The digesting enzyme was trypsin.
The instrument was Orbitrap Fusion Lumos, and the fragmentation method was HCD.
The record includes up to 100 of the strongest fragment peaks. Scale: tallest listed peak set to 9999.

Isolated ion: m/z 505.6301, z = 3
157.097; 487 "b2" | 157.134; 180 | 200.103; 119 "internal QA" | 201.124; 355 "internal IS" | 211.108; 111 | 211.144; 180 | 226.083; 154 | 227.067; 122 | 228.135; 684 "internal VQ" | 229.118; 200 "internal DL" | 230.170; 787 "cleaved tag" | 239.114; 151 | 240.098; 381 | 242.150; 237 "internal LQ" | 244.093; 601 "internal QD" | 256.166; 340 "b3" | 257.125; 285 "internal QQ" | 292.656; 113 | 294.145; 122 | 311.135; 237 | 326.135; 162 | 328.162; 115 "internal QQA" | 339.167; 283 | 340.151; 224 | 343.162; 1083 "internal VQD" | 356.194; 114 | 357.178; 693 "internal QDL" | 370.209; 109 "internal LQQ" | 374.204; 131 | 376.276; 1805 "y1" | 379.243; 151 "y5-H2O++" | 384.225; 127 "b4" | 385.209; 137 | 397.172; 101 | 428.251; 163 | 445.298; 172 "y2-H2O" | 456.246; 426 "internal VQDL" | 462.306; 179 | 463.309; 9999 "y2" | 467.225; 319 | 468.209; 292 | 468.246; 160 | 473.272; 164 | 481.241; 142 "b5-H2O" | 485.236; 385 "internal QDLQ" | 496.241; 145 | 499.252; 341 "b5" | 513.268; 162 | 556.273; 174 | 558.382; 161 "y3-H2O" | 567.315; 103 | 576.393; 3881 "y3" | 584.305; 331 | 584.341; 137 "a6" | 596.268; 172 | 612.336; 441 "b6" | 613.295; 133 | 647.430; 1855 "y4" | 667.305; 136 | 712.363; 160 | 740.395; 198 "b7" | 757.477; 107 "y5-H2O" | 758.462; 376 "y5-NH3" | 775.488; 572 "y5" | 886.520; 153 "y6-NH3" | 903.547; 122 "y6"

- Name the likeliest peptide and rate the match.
  GVVQDLQQAISK(+229.16) - firm, 99%

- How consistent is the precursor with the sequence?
  Calc. m/z 505.6295, error +1.2 ppm.

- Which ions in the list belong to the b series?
  b2, b3, b4, b5, b6 and b7.

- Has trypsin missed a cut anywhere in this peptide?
  None.